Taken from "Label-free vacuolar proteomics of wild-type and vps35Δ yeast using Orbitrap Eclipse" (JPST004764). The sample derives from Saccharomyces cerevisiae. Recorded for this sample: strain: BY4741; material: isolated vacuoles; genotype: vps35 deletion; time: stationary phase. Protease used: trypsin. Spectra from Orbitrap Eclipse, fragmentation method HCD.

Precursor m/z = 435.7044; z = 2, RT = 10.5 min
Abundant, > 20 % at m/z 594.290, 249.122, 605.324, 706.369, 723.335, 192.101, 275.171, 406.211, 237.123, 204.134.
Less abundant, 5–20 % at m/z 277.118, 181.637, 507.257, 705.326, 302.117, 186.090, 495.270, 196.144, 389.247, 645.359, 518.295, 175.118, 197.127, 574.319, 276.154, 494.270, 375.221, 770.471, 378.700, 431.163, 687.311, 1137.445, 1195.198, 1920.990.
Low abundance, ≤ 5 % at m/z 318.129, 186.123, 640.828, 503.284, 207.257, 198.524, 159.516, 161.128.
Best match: FESTMAGK - 99%
Modified residues: none
Formula: C37H59N9O13S
Calculated mass: 869.3953 Da
Cleavages seen: 6 of 7
From protein: Protein CAJ1 (CAJ1, P39101)
Residues: 300-307
Organism: Saccharomyces cerevisiae
Order taken from the database: G7-K8
Interpreted peaks:
204.134 y2
275.171 y3
406.211 y4
507.257 y5
594.290 y6
723.335 y7
277.118 b2
186.123 y2-H2O
705.326 y7-H2O
249.122 a2
318.129 internal EST